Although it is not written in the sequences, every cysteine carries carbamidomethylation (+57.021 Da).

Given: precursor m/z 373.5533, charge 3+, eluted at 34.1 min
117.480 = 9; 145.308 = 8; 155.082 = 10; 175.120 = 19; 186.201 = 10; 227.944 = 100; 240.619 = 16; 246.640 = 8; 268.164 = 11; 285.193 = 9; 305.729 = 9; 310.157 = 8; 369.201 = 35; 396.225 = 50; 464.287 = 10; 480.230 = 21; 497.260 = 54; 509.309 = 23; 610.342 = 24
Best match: PGLQLLQGHR
Confidence: 99%
PTMs: none
Molecular formula: C49H83N17O13
Error: +2.2 ppm
Explained intensity: 60%
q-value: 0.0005
Measured neutral mass: 1117.638 Da
Termini: one end was not made by the enzyme
Peak assignments: {"497.260": "y4", "396.225": "b4", "369.201": "y3", "610.342": "y5", "509.309": "b5", "480.230": "y4-NH3", "175.120": "y1", "240.619": "y4-NH3^2", "268.164": "b3", "155.082": "b2"}

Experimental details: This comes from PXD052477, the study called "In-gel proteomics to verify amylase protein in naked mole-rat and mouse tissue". The study's record names Mus musculus and Heterocephalus glaber. The protease used was trypsin. The instrument was Orbitrap Exploris 480, and the fragmentation method was HCD.